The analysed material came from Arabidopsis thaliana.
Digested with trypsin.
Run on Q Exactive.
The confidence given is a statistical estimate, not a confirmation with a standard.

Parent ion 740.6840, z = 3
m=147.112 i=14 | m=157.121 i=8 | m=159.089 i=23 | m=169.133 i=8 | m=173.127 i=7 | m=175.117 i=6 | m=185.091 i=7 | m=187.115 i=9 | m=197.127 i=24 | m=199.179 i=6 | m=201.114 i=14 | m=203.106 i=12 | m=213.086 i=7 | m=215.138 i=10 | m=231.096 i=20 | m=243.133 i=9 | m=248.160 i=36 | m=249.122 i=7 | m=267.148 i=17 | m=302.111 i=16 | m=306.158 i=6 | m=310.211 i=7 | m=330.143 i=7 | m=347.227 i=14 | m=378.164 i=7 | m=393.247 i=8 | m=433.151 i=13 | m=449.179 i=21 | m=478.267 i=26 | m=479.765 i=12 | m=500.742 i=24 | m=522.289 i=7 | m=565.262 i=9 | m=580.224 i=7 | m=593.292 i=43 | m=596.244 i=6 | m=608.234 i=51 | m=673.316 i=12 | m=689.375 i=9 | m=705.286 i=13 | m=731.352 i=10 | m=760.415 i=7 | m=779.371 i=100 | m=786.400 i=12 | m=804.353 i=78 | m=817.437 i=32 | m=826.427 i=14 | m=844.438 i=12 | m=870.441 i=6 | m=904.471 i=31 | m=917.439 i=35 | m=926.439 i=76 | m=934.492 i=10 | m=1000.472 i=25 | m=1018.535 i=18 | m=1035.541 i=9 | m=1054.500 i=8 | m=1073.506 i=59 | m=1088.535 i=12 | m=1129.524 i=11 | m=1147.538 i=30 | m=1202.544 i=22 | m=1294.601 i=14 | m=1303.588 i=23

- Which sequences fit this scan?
  MPSYEPVLTEFFWDMVTK
Estimated confidence: 99%

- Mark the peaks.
    779.371 y6+
  804.353 b7+
  926.439 y7+
  1073.506 y8+
  608.234 b5+
  593.292 y5+
  248.160 y2+
  917.439 b8+
  1147.538 b10+
  478.267 y4+
  1000.472 b9-H2O+
  197.127 internal-PV
  159.089 W immonium
  1303.588 y10+
  1202.544 y9+
  449.179 internal-FWD
  231.096 internal-TE
  302.111 internal-WD
  147.112 y1+
  347.227 y3+
  1294.601 b11+
  433.151 internal-WDM
  705.286 b6+
  673.316 internal-PSYEPV
  1129.524 b10-H2O+
  215.138 internal-LT
  169.133 internal-PV-CO
  185.091 internal-PS
  310.211 internal-PVL
  580.224 internal-FWDM
  213.086 internal-TE-H2O
  378.164 internal-TEF
  596.244 internal-FFWD

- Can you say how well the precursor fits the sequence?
  Calculated m/z: 740.6846; error: -0.8 ppm.